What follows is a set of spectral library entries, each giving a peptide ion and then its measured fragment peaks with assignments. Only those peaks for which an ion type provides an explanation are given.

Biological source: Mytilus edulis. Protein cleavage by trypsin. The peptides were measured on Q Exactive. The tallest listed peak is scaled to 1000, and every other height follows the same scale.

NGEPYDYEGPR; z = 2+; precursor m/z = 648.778
102.055 / 183 <Imm-E>, 136.076 / 205 <Imm-Y>, 144.076 / 88 <a2>, 155.045 / 77 <b2-NH3>, 155.081 / 11 <GP internal>, 172.071 / 280 <b2>, 175.119 / 62 <y1>, 187.070 / 25 <GE internal>, 233.128 / 118 <PY-CO internal>, 251.102 / 10 <YD-CO internal>
255.144 / 30 <y2-NH3>, 261.122 / 38 <PY internal>, 272.171 / 23 <y2>, 279.097 / 11 <YD internal>, 283.103 / 26 <b3-H2O>, 284.087 / 134 <b3-NH3>, 301.114 / 242 <b3>, 312.165 / 33 <y3-NH3>, 329.192 / 174 <y3>, 376.148 / 66 <PYD internal>
458.233 / 54 <y4>, 498.724 / 104 <y8 2+>, 621.298 / 249 <y5>, 668.253 / 22 <PYDYE internal>, 736.324 / 204 <y6>, 899.387 / 194 <y7>, 978.433 / 12 <y8-H2O>, 996.440 / 1000 <y8>
Estimated probability: 0.99

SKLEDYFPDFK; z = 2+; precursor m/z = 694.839
102.055 / 143 <Imm-E>, 120.080 / 580 <Imm-F>, 129.102 / 1000 <y1-H2O>, 130.086 / 141 <y1-NH3>, 136.075 / 356 <Imm-Y>, 147.112 / 224 <y1>, 199.107 / 38 <b2-NH3>, 216.134 / 198 <b2>, 276.170 / 50 <y2-H2O>, 294.180 / 356 <y2>
311.205 / 62 <b3-H2O>, 329.215 / 65 <b3>, 360.153 / 49 <FPD internal>, 458.256 / 49 <b4>, 488.250 / 37 <y4-H2O>, 506.259 / 418 <y4>, 653.327 / 60 <y5>, 816.386 / 52 <y6>, 931.421 / 115 <y7>, 1060.460 / 128 <y8>
1173.527 / 142 <y9>
Estimated probability: 0.99

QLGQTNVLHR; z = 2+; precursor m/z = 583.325
84.045 / 272 <Imm-Q-NH3>, 86.097 / 670 <Imm-L/I>, 87.055 / 52 <Imm-N>, 101.071 / 147 <a1>, 110.071 / 139 <Imm-H>, 112.086 / 49 <Imm-R-NH3>, 158.092 / 57 <y1-NH3>, 175.119 / 513 <y1>, 214.154 / 401 <a2>, 224.138 / 142 <b2-H2O>
225.122 / 152 <b2-NH3>, 242.149 / 67 <b2>, 281.160 / 55 <b3-H2O>, 295.150 / 88 <y2-NH3>, 299.170 / 188 <b3>, 312.177 / 298 <y2>, 408.235 / 27 <y3-NH3>, 410.201 / 60 <b4-NH3>, 425.262 / 331 <y3>, 454.241 / 27 <y8-NH3 2+>
462.752 / 29 <y8 2+>, 511.249 / 23 <b5-NH3>, 524.327 / 164 <y4>, 574.320 / 399 <p-H2O 2+>, 621.347 / 28 <y5-NH3>, 625.297 / 23 <b6-NH3>, 638.370 / 243 <y5>, 721.401 / 28 <y6-H2O>, 722.394 / 56 <y6-NH3>, 723.378 / 52 <b7-H2O>
724.359 / 68 <b7-NH3>, 739.418 / 456 <y6>, 867.479 / 122 <y7>, 907.477 / 111 <y8-NH3>, 924.499 / 1000 <y8>, 1037.590 / 108 <y9>
Estimated probability: 0.99

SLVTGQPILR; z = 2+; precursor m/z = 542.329
84.045 / 123 <Imm-Q-NH3>, 86.097 / 875 <Imm-L/I>, 101.071 / 65 <Imm-Q>, 112.087 / 27 <Imm-R-NH3>, 158.092 / 32 <y1-NH3>, 173.128 / 1000 <a2>, 175.118 / 217 <y1>, 183.113 / 19 <b2-H2O>, 201.123 / 657 <b2>, 226.120 / 15 <QP internal>
287.133 / 24 <TGQ internal>, 288.201 / 31 <y2>, 300.191 / 25 <b3>, 481.314 / 24 <y4-NH3>, 498.339 / 234 <y4>, 683.421 / 251 <y6>, 784.466 / 706 <y7>, 883.539 / 296 <y8>
Estimated probability: 0.99

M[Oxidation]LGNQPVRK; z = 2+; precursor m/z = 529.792
84.045 / 68 <Imm-Q-NH3>, 84.081 / 196 <Imm-K-NH3>, 86.097 / 196 <Imm-L/I>, 87.056 / 21 <Imm-N>, 101.071 / 96 <Imm-Q>, 129.102 / 402 <y1-H2O>, 130.086 / 75 <y1-NH3>, 147.113 / 87 <y1>, 197.128 / 137 <b2-CH4SO>, 233.132 / 1000 <a2>
254.149 / 27 <b3-CH4SO>, 261.127 / 284 <b2>, 286.188 / 29 <y2-NH3>, 303.214 / 130 <y2>, 318.148 / 80 <b3>, 353.232 / 34 <PVR internal>, 368.194 / 31 <b4-CH4SO>, 399.733 / 99 <y7 2+>, 402.281 / 26 <y3>, 432.192 / 41 <b4>
482.310 / 87 <y4-NH3>, 497.793 / 193 <p-CH4SO 2+>, 499.337 / 595 <y4>, 610.371 / 31 <y5-NH3>, 627.399 / 162 <y5>, 724.406 / 32 <y6-NH3>, 741.437 / 191 <y6>, 781.434 / 176 <y7-NH3>, 798.457 / 966 <y7>, 911.537 / 162 <y8>
Estimated probability: 0.99

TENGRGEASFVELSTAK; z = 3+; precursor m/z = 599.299
129.102 / 1000 <y1-H2O>, 130.086 / 314 <y1-NH3>, 147.112 / 491 <y1>, 201.122 / 198 <y2-NH3>, 203.102 / 445 <a2>, 213.086 / 84 <b2-H2O>, 218.149 / 227 <y2>, 231.097 / 165 <b2>, 319.197 / 212 <y3>, 406.229 / 408 <y4>
519.313 / 348 <y5>, 558.258 / 97 <b5>, 630.338 / 152 <y6-H2O>, 648.354 / 710 <y6>, 716.326 / 109 <a7>, 730.348 / 98 <b14-H2O 2+>, 744.325 / 222 <b7>, 747.421 / 443 <y7>, 783.397 / 353 <y15 2+>, 874.401 / 168 <a9>
884.385 / 298 <b9-H2O>, 894.487 / 153 <y8>, 902.393 / 416 <b9>, 1021.469 / 317 <a10>, 1049.465 / 377 <b10>
Estimated probability: 0.99